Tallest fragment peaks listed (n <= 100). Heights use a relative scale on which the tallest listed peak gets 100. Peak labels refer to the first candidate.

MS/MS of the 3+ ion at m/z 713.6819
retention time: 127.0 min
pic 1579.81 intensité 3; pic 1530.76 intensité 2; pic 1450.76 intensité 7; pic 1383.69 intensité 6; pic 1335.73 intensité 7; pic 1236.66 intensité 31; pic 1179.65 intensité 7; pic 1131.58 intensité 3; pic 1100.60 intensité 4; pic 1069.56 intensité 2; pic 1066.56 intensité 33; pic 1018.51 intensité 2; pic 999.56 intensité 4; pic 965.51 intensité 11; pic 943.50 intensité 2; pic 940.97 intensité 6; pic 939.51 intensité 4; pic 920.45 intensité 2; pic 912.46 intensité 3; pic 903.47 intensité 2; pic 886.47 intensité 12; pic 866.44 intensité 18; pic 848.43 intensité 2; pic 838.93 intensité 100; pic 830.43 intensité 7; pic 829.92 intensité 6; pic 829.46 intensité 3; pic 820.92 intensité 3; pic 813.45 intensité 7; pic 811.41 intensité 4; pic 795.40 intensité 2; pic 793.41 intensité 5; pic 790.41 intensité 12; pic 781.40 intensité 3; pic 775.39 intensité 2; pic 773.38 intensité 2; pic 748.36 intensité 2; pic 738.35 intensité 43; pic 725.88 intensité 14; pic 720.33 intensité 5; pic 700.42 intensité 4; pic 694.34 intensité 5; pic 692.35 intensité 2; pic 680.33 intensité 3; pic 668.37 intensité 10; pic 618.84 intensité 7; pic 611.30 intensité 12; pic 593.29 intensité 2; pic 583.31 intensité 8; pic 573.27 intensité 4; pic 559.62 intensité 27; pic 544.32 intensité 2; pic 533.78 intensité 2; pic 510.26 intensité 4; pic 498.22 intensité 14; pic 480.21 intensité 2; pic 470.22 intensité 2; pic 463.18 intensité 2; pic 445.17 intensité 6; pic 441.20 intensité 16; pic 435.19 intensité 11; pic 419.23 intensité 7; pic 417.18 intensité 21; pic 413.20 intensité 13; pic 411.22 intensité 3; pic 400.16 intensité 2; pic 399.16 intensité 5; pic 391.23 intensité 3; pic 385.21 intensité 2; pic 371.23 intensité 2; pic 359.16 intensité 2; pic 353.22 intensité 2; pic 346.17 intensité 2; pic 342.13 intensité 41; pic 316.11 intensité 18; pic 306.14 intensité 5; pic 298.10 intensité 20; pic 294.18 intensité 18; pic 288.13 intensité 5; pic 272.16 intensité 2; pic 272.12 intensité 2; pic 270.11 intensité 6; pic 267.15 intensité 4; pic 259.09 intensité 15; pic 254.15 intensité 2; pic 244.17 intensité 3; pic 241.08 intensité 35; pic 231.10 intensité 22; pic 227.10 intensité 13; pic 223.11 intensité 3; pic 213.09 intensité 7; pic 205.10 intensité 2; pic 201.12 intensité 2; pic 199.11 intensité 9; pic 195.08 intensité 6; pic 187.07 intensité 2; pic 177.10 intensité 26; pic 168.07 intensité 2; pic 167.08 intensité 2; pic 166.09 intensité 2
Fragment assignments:
- 294.18: y2 +FK
- 510.26: y4 +SE
- 738.35: y6 +PM
- 866.44: y7 +K
- 965.51: y8 +V
- 1066.56: y9 +T
- 533.78: y9++
- 1179.65: y10 +I
- 1236.66: y11 +G
- 618.84: y11++
- 1335.73: y12 +V
- 668.37: y12++
- 1450.76: y13 +D
- 725.88: y13++
- 1579.81: y14 +E
- 790.41: y14++
- 838.93: y15++ +P
- 912.46: y16++ +F
- 940.97: y17++ +G
- 259.09: b2 +EE
- 316.11: b3 +G
- 463.18: b4 +F
- 720.33: y6-H2O
- 848.43: y7-H2O
- 781.40: y14-H2O++
- 829.92: y15-H2O++
- 903.47: y16-H2O++
- 241.08: b2-H2O
- 298.10: b3-H2O
- 445.17: b4-H2O
- 1383.69: b13-H2O
- 692.35: b13-H2O++
- 231.10: a2
- 435.19: a4
- 177.10: int GF-CO
- 187.07: int EG
- 199.11: int PE-CO
- 201.12: int TV
- 205.10: int GF
- 227.10: int PE
- 254.15: int GIT-H2O
- 272.12: int DVG
- 272.16: int GIT
- 342.13: int PED
- 371.23: int VGIT
- 385.21: int DVGI
- 441.20: int PEDV
- 498.22: int PEDVG
- 611.30: int PEDVGI
- 830.43: y15-H2O++ iso1
Sequence: EEGFPEDVGITVKPMSEFK 0.99
Monoisotopic mass: 2138.0242 Da
Bonds covered: 14 of 18
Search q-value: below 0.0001
Protein match: Isocitrate dehydrogenase [NADP] (icd, O67480)
Position in protein: 196-214
Organism: Aquifex aeolicus
Order not shown by the fragments: P14-M15, S16-E17, F18-K19
Probably co-isolated: IDVTLGEGVANALR [z=2] - y5 544.32, y8 829.46, y9 886.47, y10 999.56, b11 1069.56, y11 1100.60

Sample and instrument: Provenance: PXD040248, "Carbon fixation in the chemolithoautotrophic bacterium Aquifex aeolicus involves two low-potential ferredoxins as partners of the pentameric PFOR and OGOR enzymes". This one is from Aquifex aeolicus. Sample conditions: strain: VF5; material: cells; medium: SME mineral medium with thiosulfate under H2/CO2; time: late exponential phase; extract: total protein extract (5% SDS), S-Trap digestion. Proteins were digested with trypsin. Fragment spectra were generated by HCD and measured on Q Exactive.